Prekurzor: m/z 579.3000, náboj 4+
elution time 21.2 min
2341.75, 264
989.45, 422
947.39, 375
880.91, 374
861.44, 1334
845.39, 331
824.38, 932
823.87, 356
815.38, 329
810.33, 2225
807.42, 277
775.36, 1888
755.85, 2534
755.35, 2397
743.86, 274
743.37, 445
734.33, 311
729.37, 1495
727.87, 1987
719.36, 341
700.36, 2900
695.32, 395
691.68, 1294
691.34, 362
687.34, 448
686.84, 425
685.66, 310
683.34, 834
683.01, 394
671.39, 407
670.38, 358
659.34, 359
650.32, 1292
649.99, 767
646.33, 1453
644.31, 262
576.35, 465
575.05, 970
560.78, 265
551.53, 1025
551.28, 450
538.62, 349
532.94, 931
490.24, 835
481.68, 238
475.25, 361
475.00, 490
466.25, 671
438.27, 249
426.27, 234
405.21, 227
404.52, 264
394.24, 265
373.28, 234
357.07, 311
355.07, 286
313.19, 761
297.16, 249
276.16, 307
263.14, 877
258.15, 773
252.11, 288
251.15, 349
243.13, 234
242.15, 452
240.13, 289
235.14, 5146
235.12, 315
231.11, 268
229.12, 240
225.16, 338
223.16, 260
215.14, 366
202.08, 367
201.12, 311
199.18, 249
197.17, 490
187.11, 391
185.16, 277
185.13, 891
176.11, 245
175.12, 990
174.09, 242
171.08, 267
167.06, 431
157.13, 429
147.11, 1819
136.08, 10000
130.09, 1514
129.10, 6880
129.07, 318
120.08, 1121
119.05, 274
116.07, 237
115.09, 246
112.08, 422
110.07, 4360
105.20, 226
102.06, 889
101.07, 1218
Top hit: KLALQLHPDRN(deam)PDDPQAQEK
Est. probability: 85%
Alternative assignments: KLALQ(deam)LHPDRNPDDPQAQEK (10%)
PTMs: deamidation on N11
Calculated monoisotopic mass: 2313.1713 Da
Mass error: -0.2 ppm
Intensity explained: 36%
Backbone bonds with an ion: 10 of 19
Protein: DnaJ homolog subfamily B member 11 (DNAJB11, Q9UBS4)
Residues: 47-66
Neutral mass: 2313.171 Da
Order not shown by the fragments: A3-Q5, P8-D13, P15-Q16, A17-Q18
Fragment assignments (first sequence):
  101.07 imm Q
  102.06 imm E
  110.07 imm H
  129.10 y1-H2O
  130.09 y1-NH3
  147.11 y1
  225.16 b2-NH3
  258.15 y2-H2O
  276.16 y2
  297.16 internal PQA
  313.19 internal ALQ
  394.24 b7-NH3 2+
  426.27 internal LALQ
  475.25 y4
  575.05 prec-NH3 4+
  683.34 y6-NH3
  691.68 y18 3+
  700.36 y6
  729.37 y19 3+
  755.85 y13 2+
  815.38 y7
  824.38 y14 2+
  880.91 y15 2+

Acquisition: The sample was sourced from Homo sapiens. Recorded for this sample: material: peripheral blood mononuclear cells; treatment: inflammatory stimulation plus dexamethasone; extract: nuclear proteins; method: Q Exactive LC-MS/MS. Protein digestion was performed with trypsin. Fragmentation mode: HCD.